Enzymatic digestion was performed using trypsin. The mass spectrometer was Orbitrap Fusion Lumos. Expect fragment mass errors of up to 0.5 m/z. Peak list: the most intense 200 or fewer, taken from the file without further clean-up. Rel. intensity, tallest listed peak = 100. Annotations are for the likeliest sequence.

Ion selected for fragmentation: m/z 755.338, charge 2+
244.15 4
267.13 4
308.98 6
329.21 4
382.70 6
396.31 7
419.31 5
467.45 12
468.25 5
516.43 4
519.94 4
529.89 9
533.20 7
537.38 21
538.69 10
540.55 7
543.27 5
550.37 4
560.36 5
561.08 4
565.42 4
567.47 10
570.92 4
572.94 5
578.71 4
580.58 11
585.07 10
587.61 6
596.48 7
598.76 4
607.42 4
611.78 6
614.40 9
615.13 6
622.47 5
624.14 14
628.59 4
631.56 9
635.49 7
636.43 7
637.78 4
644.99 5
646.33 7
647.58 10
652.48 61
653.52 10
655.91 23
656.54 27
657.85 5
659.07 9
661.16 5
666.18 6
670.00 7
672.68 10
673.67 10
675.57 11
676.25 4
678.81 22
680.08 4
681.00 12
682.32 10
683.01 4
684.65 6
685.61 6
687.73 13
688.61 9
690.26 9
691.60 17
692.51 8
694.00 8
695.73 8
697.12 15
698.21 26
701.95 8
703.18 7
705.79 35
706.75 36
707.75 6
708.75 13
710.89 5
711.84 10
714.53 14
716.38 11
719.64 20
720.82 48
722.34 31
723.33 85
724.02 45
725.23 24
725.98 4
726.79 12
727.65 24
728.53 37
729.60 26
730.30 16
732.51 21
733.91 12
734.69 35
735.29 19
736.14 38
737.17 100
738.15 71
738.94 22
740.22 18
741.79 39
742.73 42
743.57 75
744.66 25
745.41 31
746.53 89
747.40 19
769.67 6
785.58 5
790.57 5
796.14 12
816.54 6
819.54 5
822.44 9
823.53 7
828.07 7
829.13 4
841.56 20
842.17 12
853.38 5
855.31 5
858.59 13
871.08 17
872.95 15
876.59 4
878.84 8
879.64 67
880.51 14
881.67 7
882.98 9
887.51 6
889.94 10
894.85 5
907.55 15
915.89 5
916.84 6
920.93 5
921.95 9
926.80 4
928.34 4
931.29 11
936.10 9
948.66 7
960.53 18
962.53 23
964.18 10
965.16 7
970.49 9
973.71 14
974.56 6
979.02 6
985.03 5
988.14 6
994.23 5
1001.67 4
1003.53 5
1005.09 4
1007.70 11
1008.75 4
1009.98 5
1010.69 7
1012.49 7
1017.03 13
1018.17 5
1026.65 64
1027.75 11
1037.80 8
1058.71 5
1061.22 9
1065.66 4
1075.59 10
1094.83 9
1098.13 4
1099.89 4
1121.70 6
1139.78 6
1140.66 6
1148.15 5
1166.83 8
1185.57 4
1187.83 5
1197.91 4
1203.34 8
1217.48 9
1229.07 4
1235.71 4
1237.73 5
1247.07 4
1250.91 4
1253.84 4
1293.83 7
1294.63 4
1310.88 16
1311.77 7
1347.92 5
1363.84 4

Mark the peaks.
{"467.45": "b_5-NH3", "537.38": "y_4", "614.40": "b_6-NH3", "631.56": "b_6", "652.48": "y_5", "653.52": "y_5 iso1", "655.91": "y_12++", "746.53": "precursor-H2O++", "822.44": "y_7", "841.56": "b_9-NH3", "858.59": "b_9", "879.64": "y_8", "880.51": "y_8 iso1", "973.71": "b_10", "974.56": "b_10 iso1", "1026.65": "y_9", "1027.75": "y_9 iso1", "1121.70": "y_10-H2O", "1235.71": "y_11-H2O", "1310.88": "y_12", "1311.77": "y_12 iso1", "1363.84": "b_13"}

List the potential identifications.
AQGNLM(ox)GAVDEM(ox)NK
Match confidence: high, 99%

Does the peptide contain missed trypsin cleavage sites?
No missed sites.

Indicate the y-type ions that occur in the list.
y4, y5, y7, y8, y9 and y12.